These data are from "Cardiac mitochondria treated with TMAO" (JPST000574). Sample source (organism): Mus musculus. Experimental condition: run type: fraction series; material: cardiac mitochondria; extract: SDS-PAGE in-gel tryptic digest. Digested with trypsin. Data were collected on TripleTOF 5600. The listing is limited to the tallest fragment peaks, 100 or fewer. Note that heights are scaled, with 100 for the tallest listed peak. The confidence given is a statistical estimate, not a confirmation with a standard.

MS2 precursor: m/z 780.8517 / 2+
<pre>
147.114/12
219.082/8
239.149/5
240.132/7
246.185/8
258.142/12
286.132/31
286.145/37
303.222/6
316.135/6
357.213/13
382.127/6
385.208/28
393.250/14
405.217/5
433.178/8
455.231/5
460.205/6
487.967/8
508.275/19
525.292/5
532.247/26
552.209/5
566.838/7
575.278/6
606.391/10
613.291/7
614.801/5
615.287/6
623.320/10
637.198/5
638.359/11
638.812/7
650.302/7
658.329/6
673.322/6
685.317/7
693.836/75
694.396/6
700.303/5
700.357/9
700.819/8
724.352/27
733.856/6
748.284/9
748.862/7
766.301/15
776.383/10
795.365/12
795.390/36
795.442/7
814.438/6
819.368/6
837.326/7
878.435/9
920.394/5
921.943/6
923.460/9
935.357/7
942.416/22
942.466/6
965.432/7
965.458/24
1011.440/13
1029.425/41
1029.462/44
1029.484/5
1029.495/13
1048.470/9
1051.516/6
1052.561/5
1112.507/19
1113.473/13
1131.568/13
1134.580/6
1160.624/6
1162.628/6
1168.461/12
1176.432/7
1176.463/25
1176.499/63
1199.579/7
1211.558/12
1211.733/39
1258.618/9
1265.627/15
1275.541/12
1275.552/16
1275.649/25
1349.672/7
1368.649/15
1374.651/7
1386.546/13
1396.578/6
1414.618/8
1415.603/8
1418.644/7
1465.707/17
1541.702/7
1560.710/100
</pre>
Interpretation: ADVVM[+15.9949]SM[+15.9949]ATDDFVK
Confidence in the match: almost certain, 99%
Modifications: oxidation on M5 and oxidation on M7
Calculated mass: 1559.6847 Da
Error: +2.6 ppm
Matched intensity: 35%
Bonds covered: 11 of 13
Protein: Hydroxysteroid dehydrogenase-like protein 2 (Hsdl2, Q2TPA8)
Neutral mass: 1559.689 Da
Residues whose order the peaks leave open: A1-D2, T9-D10
Fragment annotation: y10 at 1176.499, y9 at 1029.462, b3 at 286.145, y7 at 795.390, b4 at 385.208, y6 at 724.352, b5 at 532.247, y9-64 at 965.458, y8 at 942.416, y4 at 508.275, y11 at 1275.552, b7 at 766.301, y3 at 393.250, a4 at 357.213, y9-18 at 1011.440, b11 at 1168.461, y11-64 at 1211.558, a3 at 258.142, y1 at 147.114, y8-64 at 878.435, y2 at 246.185, y12 at 1374.651, b13-18 at 1396.578, b9-18 at 920.394